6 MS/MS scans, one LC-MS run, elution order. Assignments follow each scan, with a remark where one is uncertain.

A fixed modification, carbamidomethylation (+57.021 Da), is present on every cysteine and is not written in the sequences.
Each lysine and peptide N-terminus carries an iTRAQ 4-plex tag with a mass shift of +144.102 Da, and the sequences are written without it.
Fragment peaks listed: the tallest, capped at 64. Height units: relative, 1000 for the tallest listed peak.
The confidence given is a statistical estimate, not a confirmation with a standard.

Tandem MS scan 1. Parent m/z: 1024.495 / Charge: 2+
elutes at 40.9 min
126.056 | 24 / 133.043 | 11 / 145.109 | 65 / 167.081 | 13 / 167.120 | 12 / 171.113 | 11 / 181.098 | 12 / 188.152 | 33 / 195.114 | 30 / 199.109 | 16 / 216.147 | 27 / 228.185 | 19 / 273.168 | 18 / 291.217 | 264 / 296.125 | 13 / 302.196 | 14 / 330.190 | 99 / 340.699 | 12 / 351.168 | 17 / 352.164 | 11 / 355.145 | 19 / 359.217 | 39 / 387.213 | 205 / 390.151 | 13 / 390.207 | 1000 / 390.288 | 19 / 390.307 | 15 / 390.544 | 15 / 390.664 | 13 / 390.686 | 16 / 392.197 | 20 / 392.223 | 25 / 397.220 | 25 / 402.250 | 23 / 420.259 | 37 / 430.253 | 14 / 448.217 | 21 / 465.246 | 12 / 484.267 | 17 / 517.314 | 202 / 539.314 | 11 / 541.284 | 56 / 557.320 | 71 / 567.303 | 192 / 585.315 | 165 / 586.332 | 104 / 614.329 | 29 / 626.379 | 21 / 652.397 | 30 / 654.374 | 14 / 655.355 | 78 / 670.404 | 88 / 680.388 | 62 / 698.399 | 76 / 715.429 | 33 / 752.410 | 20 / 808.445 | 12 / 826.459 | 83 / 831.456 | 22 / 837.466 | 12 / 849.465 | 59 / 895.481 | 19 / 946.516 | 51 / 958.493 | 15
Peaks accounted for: 291.217 = y1; 420.259 = y2; 517.314 = y3; 216.147 = b1; 273.168 = b2; 330.190 = b3; 387.213 = b4; 484.267 = b5; 585.315 = b6; 698.399 = b7; 826.459 = b8; 402.250 = y2-H2O; 586.332 = y4-H3PO4; 567.303 = b6-H2O; 680.388 = b7-H2O; 808.445 = b8-H2O; 188.152 = a1; 302.196 = a3; 359.217 = a4; 557.320 = a6; 670.404 = a7; 167.120 = int PP-CO; 171.113 = int PT-CO; 181.098 = int PT-H2O; 195.114 = int PP; 199.109 = int PT; 355.145 = int CPP; 133.043 = C(cam) immonium; 145.109 = tag ion
Potential peptides:
  AGGGPTLQCPPPSS(+79.97)PEK [95%]
Backbone bonds with an ion: 11 of 16 | Taxon: Homo sapiens

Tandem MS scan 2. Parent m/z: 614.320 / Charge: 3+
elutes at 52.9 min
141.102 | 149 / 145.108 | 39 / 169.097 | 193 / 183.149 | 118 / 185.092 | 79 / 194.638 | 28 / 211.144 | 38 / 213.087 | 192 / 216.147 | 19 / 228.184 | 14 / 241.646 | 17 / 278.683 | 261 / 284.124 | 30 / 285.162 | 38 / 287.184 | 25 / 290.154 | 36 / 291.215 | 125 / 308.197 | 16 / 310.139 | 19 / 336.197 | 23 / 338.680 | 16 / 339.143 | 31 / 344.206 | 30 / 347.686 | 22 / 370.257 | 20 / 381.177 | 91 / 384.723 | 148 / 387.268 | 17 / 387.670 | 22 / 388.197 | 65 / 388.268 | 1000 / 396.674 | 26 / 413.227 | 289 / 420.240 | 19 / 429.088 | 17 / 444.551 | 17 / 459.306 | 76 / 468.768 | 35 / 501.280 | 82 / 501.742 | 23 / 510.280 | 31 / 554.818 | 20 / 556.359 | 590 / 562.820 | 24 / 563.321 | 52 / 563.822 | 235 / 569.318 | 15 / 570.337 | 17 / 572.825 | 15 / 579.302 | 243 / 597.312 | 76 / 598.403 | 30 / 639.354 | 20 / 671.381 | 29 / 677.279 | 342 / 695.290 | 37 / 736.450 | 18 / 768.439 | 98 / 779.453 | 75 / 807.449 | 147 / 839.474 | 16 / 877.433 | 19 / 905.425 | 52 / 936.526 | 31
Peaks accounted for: 291.215 = y1; 388.268 = y2; 194.638 = y2^2; 459.306 = y3; 556.359 = y4; 278.683 = y4^2; 671.381 = y5; 336.197 = y5^2; 768.439 = y6; 384.723 = y6^2; 839.474 = y7; 420.240 = y7^2; 936.526 = y8; 468.768 = y8^2; 216.147 = b1; 287.184 = b2; 344.206 = b3; 695.290 = b6; 905.425 = b8; 370.257 = y2-H2O; 413.227 = b4-H3PO4; 510.280 = b5-H3PO4; 597.312 = b6-H3PO4; 677.279 = b6-H2O; 807.449 = b8-H3PO4; 877.433 = a8; 141.102 = int PA-CO; 169.097 = int PA; 183.149 = int PL-CO; 185.092 = int PS; 211.144 = int PL; 213.087 = int PD; 284.124 = int APD; 308.197 = int PLP; 310.139 = int PDP; 381.177 = int PAPD; 563.321 = int PSPLPA; 145.108 = tag ion
Potential peptides:
  AAGS(+79.97)PSPLPAPDPAPK [95%]
Backbone bonds with an ion: 12 of 15 | Taxon: Homo sapiens

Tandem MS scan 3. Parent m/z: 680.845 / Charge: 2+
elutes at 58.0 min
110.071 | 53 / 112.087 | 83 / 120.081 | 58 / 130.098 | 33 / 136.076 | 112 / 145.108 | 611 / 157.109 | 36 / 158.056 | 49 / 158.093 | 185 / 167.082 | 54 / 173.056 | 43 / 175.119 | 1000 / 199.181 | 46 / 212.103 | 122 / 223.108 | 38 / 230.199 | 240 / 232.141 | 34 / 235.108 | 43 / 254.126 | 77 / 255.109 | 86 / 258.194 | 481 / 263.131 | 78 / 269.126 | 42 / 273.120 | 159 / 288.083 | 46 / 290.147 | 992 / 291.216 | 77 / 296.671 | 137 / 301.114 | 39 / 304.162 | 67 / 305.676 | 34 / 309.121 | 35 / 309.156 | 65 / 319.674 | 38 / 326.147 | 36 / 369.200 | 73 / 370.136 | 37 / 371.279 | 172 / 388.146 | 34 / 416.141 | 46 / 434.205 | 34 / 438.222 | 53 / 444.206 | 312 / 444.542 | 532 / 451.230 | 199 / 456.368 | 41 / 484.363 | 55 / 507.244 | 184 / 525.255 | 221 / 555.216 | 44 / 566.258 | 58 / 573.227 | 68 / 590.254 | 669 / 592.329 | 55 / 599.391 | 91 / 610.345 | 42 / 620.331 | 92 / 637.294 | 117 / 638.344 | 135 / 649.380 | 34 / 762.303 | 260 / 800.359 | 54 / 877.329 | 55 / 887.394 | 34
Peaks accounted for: 175.119 = y1; 290.147 = y2; 590.254 = y6; 762.303 = y8; 877.329 = y9; 258.194 = b1; 371.279 = b2; 484.363 = b3; 599.391 = b4; 157.109 = y1-H2O; 158.093 = y1-NH3; 273.120 = y2-NH3; 388.146 = y3-NH3; 573.227 = y6-NH3; 230.199 = a1; 456.368 = a3; 173.056 = int DG; 288.083 = int DGD; 301.114 = int GDGA; 112.087 = R-NH3 immonium; 145.108 = tag ion
Potential peptides:
  LLIDGDGAGDDR [99%]
Backbone bonds with an ion: 7 of 11 | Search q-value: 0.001 | Taxon: Homo sapiens

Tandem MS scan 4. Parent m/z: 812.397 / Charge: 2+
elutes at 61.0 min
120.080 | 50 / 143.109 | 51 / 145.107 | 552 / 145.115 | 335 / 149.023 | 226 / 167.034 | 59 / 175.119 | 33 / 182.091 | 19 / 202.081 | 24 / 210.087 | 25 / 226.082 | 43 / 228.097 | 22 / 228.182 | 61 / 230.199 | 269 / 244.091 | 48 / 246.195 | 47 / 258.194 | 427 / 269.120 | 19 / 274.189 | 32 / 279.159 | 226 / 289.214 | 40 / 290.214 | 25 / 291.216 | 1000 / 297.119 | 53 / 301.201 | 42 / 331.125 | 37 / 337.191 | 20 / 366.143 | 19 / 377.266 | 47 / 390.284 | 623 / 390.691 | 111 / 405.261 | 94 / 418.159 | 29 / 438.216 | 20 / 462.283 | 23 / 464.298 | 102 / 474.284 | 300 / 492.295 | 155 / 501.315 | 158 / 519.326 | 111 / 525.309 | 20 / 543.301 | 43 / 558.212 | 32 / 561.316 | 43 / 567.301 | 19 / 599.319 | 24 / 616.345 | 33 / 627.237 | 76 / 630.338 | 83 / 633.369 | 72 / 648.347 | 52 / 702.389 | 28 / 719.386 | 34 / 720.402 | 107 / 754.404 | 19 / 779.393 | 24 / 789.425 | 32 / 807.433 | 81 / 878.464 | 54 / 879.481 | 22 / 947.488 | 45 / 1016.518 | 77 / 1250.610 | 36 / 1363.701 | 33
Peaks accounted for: 291.216 = y1; 390.284 = y2; 519.326 = y3; 633.369 = y4; 720.402 = y5; 807.433 = y6; 878.464 = y7; 258.194 = b1; 405.261 = b2; 492.295 = b3; 274.189 = y1-NH3; 501.315 = y3-H2O; 616.345 = y4-NH3; 702.389 = y5-H2O; 789.425 = y6-H2O; 947.488 = y8-H3PO4; 474.284 = b3-H2O; 561.316 = b4-H2O; 648.347 = b5-H3PO4; 719.386 = b6-H3PO4; 230.199 = a1; 377.266 = a2; 464.298 = a3; 202.081 = int SN; 226.082 = int NE-H2O; 244.091 = int NE; 331.125 = int SNE; 418.159 = int SSNE; 120.080 = F immonium; 145.107 = tag ion; 879.481 = y7 13C
Potential peptides:
  LFSSS(+79.97)ASSNEVK [65%]
  LFSS(+79.97)SASSNEVK [30%]
  LFS(+79.97)SSASSNEVK [5%]
Taxon: Homo sapiens

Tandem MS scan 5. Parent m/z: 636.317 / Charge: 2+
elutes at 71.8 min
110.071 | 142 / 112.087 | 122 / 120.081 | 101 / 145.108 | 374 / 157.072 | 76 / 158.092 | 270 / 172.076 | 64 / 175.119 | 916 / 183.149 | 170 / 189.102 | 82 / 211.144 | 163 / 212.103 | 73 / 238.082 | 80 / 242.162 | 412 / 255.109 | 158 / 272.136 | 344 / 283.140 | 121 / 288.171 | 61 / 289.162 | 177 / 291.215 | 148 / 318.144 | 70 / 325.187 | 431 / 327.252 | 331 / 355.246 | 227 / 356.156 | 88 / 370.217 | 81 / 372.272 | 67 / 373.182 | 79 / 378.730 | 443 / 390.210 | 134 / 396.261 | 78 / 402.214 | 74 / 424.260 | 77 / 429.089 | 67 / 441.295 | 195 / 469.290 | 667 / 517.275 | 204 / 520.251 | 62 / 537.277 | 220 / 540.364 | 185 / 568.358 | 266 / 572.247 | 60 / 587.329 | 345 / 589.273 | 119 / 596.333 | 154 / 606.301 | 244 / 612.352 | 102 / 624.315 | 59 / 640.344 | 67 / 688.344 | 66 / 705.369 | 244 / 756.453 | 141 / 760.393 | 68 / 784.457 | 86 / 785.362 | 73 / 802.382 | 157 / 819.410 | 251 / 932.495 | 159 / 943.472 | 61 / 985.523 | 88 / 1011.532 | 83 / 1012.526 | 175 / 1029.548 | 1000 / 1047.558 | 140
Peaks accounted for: 175.119 = y1; 289.162 = y2; 390.210 = y3; 537.277 = y4; 242.162 = b1; 355.246 = b2; 469.290 = b3; 568.358 = b4; 158.092 = y1-NH3; 272.136 = y2-NH3; 373.182 = y3-NH3; 520.251 = y4-NH3; 606.301 = y5-H3PO4; 705.369 = y6-H3PO4; 819.410 = y7-H3PO4; 932.495 = y8-H3PO4; 327.252 = a2; 441.295 = a3; 540.364 = a4; 587.329 = p-H3PO4^2; 112.087 = R-NH3 immonium; 120.081 = F immonium; 145.108 = tag ion
Potential peptides:
  PLNVS(+79.97)FTNR [99%]
Backbone bonds with an ion: 8 of 8 | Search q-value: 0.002 | Taxon: Homo sapiens

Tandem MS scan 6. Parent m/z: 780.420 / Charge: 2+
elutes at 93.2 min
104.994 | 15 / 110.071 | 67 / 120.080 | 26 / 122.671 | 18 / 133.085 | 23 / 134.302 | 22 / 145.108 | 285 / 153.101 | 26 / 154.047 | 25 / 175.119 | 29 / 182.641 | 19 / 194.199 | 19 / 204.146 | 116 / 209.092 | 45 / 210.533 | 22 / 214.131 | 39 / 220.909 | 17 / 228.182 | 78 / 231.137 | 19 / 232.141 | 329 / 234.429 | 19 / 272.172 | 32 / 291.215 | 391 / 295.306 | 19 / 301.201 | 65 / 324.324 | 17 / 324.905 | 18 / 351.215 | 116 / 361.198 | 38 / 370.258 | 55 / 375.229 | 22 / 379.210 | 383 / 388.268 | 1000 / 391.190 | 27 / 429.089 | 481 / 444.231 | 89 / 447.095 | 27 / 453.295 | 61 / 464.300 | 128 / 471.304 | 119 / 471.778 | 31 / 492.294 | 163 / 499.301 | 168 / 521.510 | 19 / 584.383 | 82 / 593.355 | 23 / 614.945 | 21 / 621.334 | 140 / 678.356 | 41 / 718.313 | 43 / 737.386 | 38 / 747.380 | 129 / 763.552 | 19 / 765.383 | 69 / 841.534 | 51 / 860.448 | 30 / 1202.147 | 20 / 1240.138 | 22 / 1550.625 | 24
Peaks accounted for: 291.215 = y1; 388.268 = y2; 232.141 = b1; 379.210 = b2; 492.294 = b3; 621.334 = b4; 678.356 = b5; 765.383 = b6; 370.258 = y2-H2O; 471.304 = y3-H3PO4; 584.383 = y4-H3PO4; 841.534 = y7-H3PO4; 361.198 = b2-H2O; 747.380 = b6-H2O; 204.146 = a1; 351.215 = a2; 464.300 = a3; 737.386 = a6; 120.080 = F immonium; 145.108 = tag ion
Potential peptides:
  SFIEGSLLT(+79.97)PK [99%]
Backbone bonds with an ion: 8 of 10 | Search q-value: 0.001 | Taxon: Homo sapiens

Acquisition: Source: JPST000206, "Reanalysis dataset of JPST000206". In terms of species, the sample is from Homo sapiens. Recorded for this sample: strain: HCT116; material: cells; extract: IMAC phosphopeptide enrichment; itraq mix: metastatic clone (116, 117) and non-metastatic parent clone (114, 115). Digested with trypsin. Data acquired on LTQ Orbitrap Velos.